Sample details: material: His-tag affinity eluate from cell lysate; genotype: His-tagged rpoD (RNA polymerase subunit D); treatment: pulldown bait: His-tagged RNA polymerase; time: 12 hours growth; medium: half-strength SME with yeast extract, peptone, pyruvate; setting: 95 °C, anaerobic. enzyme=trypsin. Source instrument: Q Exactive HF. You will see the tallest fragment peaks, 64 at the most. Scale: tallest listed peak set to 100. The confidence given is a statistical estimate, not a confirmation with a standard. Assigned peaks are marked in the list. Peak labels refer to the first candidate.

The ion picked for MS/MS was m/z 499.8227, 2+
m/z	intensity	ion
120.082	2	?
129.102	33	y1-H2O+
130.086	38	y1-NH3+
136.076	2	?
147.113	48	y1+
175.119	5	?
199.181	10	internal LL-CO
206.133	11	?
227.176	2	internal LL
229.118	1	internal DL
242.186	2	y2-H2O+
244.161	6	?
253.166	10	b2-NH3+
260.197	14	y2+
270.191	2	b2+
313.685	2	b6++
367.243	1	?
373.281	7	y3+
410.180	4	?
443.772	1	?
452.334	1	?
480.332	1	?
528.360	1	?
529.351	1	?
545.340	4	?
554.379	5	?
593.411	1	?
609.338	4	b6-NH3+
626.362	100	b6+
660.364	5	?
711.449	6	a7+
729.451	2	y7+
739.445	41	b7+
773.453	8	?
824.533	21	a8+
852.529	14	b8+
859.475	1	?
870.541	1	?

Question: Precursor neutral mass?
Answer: Applying (m/z − 1.00728) × 2 yields 997.631 Da.

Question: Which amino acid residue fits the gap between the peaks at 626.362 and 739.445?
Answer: The difference is 113.083, which corresponds to leucine or isoleucine (L/I), residue mass 113.084.

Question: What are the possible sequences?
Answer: LRLAGDLLK [0.99]

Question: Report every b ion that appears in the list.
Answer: b2, b6, b7 and b8.

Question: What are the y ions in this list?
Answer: y1, y2, y3 and y7.

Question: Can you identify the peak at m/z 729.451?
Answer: The ion y7+ gives the peak at m/z 729.451; it corresponds to the last 7 residues (LAGDLLK), charge 1+.